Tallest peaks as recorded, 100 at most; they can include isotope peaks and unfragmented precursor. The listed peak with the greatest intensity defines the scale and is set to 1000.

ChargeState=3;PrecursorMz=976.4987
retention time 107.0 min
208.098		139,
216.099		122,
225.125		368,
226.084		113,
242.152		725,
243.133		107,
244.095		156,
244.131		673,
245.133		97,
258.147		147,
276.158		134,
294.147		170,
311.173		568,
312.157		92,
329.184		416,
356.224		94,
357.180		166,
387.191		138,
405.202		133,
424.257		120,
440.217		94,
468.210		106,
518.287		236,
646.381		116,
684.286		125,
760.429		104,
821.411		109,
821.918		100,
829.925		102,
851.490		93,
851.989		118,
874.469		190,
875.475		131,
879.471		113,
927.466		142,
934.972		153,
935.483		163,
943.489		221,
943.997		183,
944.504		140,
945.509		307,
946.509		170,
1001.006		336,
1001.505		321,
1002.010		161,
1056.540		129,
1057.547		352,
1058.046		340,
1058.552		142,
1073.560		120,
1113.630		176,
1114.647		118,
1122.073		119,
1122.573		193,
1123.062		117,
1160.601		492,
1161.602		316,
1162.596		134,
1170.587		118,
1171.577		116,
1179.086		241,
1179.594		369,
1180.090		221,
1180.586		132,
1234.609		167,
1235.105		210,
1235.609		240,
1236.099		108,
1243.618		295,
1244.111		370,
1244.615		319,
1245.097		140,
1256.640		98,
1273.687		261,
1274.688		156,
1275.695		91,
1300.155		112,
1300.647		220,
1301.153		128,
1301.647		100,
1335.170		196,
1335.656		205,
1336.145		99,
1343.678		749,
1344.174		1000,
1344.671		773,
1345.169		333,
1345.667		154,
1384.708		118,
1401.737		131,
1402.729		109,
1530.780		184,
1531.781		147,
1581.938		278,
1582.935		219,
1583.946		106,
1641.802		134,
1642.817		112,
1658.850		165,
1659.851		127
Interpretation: IQSIENELDQVQEQLSQANNKLEEK
Confidence in the match: very strong
Precursor error: +7.6 ppm; Share of listed intensity explained: 81%; Taxon: Ixodes scapularis; Measured neutral mass: 2926.474 Da
Interpreted peaks: y2 +EK = 276.158 | y3 +E = 405.202 | y4 +L = 518.287 | y5 +K = 646.381 | y6 +N = 760.429 | y7 +N = 874.469 | y8 +A = 945.509 | y9 +Q = 1073.560 | y10 +S = 1160.601 | y11 +L = 1273.687 | y12 +Q = 1401.737 | y13 +E = 1530.780 | y14 +Q = 1658.850 | y14 2+ = 829.925 | y15 2+ +V = 879.471 | y16 2+ +Q = 943.489 | y17 2+ +D = 1001.006 | y18 2+ +L = 1057.547 | y19 2+ +E = 1122.073 | y20 2+ +N = 1179.086 | y21 2+ +E = 1243.618 | y22 2+ +I = 1300.155 | y23 2+ +S = 1343.678 | b2 +IQ = 242.152 | b3 +S = 329.184 | b10 = 1170.587 | y2-H2O = 258.147 | y3-H2O = 387.191 | y9-NH3 = 1056.540 | y12-NH3 = 1384.708 | y14-NH3 = 1641.802 | y14-NH3 2+ = 821.411 | y16-NH3 2+ = 934.972 | y21-H2O 2+ = 1234.609 | y23-NH3 2+ = 1335.170 | b2-NH3 = 225.125 | b3-H2O = 311.173 | b3-NH3 = 312.157 | b4-H2O = 424.257 | int QS = 216.099 | int EN-H2O = 226.084 | int EN = 244.095 | int IEN = 357.180 | y14-NH3 2+ M+1 = 821.918 | y7 M+1 = 875.475 | y16 2+ M+1 = 943.997 | y16 2+ M+2 = 944.504 | y8 M+1 = 946.509 | y17 2+ M+1 = 1001.505 | y17 2+ M+2 = 1002.010 | y18 2+ M+1 = 1058.046 | y18 2+ M+2 = 1058.552 | y19 2+ M+1 = 1122.573 | y10 M+1 = 1161.602 | y10 M+2 = 1162.596 | y20 2+ M+1 = 1179.594 | y20 2+ M+2 = 1180.090 | y20 2+ M+3 = 1180.586 | y21-H2O 2+ M+1 = 1235.105 | y21-H2O 2+ M+2 = 1235.609 | y21 2+ M+1 = 1244.111 | y21 2+ M+2 = 1244.615 | y11 M+1 = 1274.688 | y11 M+2 = 1275.695 | y22 2+ M+1 = 1300.647 | y22 2+ M+2 = 1301.153 | y22 2+ M+3 = 1301.647 | y23 2+ M+1 = 1344.174 | y23 2+ M+2 = 1344.671 | y23 2+ M+3 = 1345.169 | y12 M+1 = 1402.729 | y13 M+1 = 1531.781 | y14-NH3 M+1 = 1642.817 | y14 M+1 = 1659.851

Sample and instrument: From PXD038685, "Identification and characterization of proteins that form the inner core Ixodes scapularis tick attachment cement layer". The study covers Ixodes scapularis and Oryctolagus cuniculus. For digestion, trypsin was used. The data come from Q Exactive HF.